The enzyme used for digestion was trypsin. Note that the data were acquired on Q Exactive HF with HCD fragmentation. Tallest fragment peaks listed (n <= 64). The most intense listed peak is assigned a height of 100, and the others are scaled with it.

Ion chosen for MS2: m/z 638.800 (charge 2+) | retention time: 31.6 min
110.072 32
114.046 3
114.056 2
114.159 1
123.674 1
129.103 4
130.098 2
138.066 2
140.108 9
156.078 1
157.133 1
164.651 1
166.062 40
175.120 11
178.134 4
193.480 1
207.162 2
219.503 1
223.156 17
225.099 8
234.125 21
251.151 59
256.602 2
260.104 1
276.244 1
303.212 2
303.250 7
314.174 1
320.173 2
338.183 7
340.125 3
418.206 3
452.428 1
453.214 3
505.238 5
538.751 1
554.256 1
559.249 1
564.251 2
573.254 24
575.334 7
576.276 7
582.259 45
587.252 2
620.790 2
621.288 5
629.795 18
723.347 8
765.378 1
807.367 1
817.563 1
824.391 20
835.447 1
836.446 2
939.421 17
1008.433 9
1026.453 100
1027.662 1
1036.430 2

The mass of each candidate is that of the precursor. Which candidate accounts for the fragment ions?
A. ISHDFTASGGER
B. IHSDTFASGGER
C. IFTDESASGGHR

B, that is, IHSDTFASGGER.

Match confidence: 99%
Marked peaks: y10+ at 1026.453; b2+ at 251.151; y11++ at 582.259; immonium H at 110.072; y11-H2O++ at 573.254; y8+ at 824.391; precursor-H2O++ at 629.795; a2+ at 223.156; y9+ at 939.421; y1+ at 175.120; y10-H2O+ at 1008.433; internal HS at 225.099; y7+ at 723.347; y6+ at 576.276; b3+ at 338.183; y5+ at 505.238; internal HSD at 340.125; b4+ at 453.214; y4+ at 418.206; b3-H2O+ at 320.173; y6-NH3+ at 559.249; y8-NH3+ at 807.367; b5+ at 554.256